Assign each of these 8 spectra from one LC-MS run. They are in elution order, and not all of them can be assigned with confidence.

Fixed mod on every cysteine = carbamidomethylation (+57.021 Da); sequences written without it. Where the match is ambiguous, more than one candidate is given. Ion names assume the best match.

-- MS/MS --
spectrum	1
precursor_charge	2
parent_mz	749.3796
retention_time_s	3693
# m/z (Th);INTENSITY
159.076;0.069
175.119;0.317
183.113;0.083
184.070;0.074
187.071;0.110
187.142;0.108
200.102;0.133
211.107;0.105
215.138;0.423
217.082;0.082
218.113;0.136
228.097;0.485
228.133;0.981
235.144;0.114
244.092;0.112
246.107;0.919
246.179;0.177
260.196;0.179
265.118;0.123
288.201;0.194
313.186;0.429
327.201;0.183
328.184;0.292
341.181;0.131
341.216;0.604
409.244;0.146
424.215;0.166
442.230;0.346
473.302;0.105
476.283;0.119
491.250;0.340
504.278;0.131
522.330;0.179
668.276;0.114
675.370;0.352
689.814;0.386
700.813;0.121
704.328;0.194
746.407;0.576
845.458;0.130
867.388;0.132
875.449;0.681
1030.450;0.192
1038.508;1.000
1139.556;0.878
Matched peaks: 246.179 (y2 +VK); 473.302 (y4 +QV); 675.370 (y6 +SD); 746.407 (y7 +A); 875.449 (y8 +E); 1038.508 (y9 +Y); 1139.556 (y10 +T); 246.107 (b3 +SGT); 228.097 (b3-H2O); 341.181 (b4-H2O); 442.230 (b5-H2O); 218.113 (a3); 159.076 (int(GT)); 187.142 (int(TL-CO)); 215.138 (int(TL)); 228.133 (int(QV)); 244.092 (int(DQ)); 265.118 (int(TY)); 327.201 (int(QVV))
Best match: SGTLTYEASDQVVK
Estimated probability: 0.90
Order taken from the database: S1-T3, S9-D10, Q11-V12, V13-K14

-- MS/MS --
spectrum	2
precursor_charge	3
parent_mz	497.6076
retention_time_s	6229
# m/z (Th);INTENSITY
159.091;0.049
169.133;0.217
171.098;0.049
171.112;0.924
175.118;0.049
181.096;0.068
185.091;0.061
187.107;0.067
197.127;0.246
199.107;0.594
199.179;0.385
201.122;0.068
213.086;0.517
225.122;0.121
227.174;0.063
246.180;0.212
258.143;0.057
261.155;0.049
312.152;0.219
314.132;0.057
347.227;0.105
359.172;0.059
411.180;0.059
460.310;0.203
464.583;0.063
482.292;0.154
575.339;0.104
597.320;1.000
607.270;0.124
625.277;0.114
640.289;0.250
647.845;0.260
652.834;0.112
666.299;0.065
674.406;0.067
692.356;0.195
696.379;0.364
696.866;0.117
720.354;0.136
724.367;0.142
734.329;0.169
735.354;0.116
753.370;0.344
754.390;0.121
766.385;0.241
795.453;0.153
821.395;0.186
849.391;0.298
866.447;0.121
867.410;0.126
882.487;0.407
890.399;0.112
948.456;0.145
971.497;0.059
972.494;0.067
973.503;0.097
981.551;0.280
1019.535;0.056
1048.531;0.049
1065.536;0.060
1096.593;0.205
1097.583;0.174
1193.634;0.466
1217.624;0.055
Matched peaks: none made
Best match: unknown

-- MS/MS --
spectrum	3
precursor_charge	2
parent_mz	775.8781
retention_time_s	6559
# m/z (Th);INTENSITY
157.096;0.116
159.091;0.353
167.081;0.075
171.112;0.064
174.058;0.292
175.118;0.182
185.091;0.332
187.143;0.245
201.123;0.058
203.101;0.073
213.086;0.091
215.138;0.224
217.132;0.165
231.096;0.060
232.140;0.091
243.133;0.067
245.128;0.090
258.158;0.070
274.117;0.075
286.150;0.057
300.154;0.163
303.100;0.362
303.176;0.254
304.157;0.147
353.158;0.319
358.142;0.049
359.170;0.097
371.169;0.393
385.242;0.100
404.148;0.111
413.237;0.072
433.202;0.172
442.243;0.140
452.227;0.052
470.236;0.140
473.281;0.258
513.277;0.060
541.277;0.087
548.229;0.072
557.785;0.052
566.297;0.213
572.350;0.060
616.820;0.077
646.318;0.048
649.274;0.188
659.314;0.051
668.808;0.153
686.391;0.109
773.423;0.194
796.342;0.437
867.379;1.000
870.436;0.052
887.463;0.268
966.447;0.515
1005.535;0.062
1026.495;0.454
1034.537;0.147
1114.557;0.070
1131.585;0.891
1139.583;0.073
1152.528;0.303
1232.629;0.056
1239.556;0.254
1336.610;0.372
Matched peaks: none made
Best match: no peptide assigned

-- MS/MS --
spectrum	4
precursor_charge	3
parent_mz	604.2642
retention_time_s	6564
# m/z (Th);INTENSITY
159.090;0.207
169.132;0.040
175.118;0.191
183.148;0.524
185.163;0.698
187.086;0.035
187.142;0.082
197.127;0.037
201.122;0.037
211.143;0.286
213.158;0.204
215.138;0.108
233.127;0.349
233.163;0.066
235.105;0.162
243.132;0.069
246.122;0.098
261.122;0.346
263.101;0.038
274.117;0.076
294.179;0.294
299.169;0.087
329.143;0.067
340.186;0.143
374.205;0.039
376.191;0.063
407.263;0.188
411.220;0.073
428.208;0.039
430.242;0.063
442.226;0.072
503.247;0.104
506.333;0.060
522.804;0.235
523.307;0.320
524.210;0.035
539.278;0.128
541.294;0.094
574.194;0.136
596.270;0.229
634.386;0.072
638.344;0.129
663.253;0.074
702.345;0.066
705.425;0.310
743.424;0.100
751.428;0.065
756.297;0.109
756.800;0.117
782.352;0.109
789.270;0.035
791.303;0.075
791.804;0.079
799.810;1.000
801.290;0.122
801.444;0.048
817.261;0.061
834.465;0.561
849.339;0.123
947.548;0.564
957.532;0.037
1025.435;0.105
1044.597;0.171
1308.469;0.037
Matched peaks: 175.118 (y1 +R); 376.191 (y3 +SN); 596.270 (y5 +GY); 782.352 (y6 +W); 1025.435 (y8 +NE); 663.253 (y10++ +YD[+21.9819]); 756.297 (y11++ +W); 799.810 (y12++ +S); 849.339 (y13++ +V); 213.158 (b2 +LV); 261.122 (y4-H2O++); 1308.469 (y10-NH3); 791.303 (y12-NH3++); 185.163 (a2); 159.090 (W immonium); 756.800 (y11++ isotope); 791.804 (y12-NH3++ isotope)
Best match: LVSWYDNEWGYSNR + a sodium ion in place of a proton (+21.982 Da) (site open)
Estimated probability: 0.90

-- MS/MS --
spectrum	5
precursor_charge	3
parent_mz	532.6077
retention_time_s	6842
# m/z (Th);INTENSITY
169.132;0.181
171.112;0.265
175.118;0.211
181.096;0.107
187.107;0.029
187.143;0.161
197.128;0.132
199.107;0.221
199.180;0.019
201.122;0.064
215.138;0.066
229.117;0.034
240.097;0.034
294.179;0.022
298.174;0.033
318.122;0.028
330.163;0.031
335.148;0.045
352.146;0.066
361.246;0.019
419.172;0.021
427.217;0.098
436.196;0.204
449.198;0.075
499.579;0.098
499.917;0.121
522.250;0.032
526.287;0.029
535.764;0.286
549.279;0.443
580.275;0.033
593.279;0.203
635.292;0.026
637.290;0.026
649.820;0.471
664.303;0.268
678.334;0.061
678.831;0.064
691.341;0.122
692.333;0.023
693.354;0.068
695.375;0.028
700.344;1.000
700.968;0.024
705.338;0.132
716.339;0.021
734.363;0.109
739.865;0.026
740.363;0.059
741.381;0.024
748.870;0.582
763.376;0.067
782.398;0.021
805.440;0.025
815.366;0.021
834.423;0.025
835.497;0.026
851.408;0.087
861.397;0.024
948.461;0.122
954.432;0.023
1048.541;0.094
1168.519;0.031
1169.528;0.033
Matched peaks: 175.118 (y1 +R); 335.148 (y2 +C); 436.196 (y3 +T); 549.279 (y4 +L); 664.303 (y5 +D); 763.376 (y6 +V); 1048.541 (y9 +VSV); 593.279 (y10++ +D[+21.9819]); 649.820 (y11++ +I); 700.344 (y12++ +T); 748.870 (y13++ +P); 499.579 (y13+++); 197.128 (b2 +VP); 298.174 (b3 +T); 734.363 (b7); 318.122 (y2-NH3); 419.172 (y3-NH3); 1168.519 (y10-NH3); 691.341 (y12-H2O++); 739.865 (y13-H2O++); 740.363 (y13-NH3++); 169.132 (a2); 171.112 (int(PT-CO)); 181.096 (int(PT-H2O)); 187.107 (int(VS)); 187.143 (int(TI-CO)); 199.107 (int(PT)); 201.122 (int(DL-CO)); 215.138 (int(TI)); 229.117 (int(DL)); 330.163 (int(DLT)); 352.146 (int(TID[+21.9819])); 449.198 (int(PTID[+21.9819])); 499.917 (y13+++ isotope); 1169.528 (y10-NH3 isotope)
Best match: VPTIDVSVVDLTCR with a sodium ion in place of a proton (+21.982 Da); the site is not settled
Estimated probability: 0.90

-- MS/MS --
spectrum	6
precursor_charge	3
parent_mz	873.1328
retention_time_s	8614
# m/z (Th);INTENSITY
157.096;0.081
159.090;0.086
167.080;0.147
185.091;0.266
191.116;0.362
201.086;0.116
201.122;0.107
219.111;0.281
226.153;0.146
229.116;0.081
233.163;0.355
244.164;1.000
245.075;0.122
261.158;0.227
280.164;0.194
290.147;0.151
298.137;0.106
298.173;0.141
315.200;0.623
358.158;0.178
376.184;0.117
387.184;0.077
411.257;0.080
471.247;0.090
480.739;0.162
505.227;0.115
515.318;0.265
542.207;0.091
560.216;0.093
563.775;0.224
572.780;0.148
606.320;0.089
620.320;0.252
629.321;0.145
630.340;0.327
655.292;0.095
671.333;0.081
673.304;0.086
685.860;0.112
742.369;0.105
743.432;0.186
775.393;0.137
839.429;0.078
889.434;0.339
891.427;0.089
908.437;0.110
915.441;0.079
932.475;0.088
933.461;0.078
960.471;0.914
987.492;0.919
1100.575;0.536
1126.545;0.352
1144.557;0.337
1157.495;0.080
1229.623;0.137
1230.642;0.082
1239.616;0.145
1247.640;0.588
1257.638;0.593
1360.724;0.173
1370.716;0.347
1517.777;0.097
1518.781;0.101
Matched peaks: 244.164 (y2 +PK); 315.200 (y3 +A); 515.318 (y5 +SI); 630.340 (y6 +D); 987.492 (y9 +DEI); 1100.575 (y10 +I); 1247.640 (y11 +F); 1360.724 (y12 +I); 219.111 (b2 +AF); 290.147 (b3 +A); 775.393 (b7); 889.434 (b8 +N); 960.471 (b9 +A); 480.739 (b9++); 1144.557 (b11 +PS); 572.780 (b11++); 1257.638 (b12 +I); 629.321 (b12++); 1370.716 (b13 +I); 685.860 (b13++); 1517.777 (b14 +F); 226.153 (y2-H2O); 298.173 (y3-NH3); 411.257 (y4-NH3); 1229.623 (y11-H2O); 1126.545 (b11-H2O); 563.775 (b11-H2O++); 1239.616 (b12-H2O); 620.320 (b12-H2O++); 191.116 (a2); 932.475 (a9); 157.096 (int(PS-CO)); 167.080 (int(PS-H2O)); 185.091 (int(PS)); 201.122 (int(SI)); 229.116 (int(ID)); 233.163 (int(IF-CO)); 245.075 (int(DE)); 261.158 (int(IF)); 358.158 (int(E[+14.0157]AE[+14.0157])); 376.184 (int(FID)); 387.184 (int(DSIA)); 505.227 (int(FIDE)); 1518.781 (b14 isotope)
Best match: AFAE[+14.0157]AE[+14.0157]KNAPSIIFIDEIDSIAPK
Estimated probability: 0.50
Lower-ranked matches: AFAEAE[+14.0157]K[+14.0157]NAPSIIFIDEIDSIAPK, probability 0.20; AFAE[+14.0157]AEK[+14.0157]NAPSIIFIDEIDSIAPK, probability 0.20
Same sequence; the site is what is uncertain.

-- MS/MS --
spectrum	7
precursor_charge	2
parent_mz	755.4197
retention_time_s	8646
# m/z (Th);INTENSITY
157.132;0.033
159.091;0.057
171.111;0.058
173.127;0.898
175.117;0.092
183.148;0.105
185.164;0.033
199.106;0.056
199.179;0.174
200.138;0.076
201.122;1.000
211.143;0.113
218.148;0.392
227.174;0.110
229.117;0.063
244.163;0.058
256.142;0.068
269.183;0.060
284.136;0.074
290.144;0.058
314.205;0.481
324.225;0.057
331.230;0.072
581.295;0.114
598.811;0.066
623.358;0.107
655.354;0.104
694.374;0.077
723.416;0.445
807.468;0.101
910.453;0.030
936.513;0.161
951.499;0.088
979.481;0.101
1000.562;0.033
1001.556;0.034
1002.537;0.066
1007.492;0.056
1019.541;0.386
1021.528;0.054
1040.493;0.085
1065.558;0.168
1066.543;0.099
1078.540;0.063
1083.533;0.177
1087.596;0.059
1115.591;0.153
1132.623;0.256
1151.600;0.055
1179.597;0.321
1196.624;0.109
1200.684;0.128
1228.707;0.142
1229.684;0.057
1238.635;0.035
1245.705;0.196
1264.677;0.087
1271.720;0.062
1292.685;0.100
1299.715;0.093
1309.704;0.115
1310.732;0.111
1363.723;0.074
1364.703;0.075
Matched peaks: none made
Best match: no confident match

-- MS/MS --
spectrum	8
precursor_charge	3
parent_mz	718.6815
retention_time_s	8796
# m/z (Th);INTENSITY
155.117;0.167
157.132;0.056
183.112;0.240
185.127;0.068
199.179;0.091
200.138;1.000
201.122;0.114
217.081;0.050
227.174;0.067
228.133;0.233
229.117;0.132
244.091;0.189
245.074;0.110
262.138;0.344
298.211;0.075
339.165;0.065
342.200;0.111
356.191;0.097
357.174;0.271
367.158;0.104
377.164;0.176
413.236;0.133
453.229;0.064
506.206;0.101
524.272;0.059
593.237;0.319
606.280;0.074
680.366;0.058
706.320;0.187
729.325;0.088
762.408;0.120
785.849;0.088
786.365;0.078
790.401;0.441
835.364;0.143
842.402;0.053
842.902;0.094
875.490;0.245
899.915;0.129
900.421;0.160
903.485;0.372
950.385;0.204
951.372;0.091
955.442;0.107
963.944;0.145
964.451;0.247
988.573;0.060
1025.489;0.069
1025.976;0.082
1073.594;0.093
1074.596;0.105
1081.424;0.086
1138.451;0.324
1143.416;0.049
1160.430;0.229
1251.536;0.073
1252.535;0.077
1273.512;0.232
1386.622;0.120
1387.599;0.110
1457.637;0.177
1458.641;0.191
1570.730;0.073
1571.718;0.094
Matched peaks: none made
Best match: no confident match

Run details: Digestion was done with trypsin. The mass spectrometer was Q Exactive.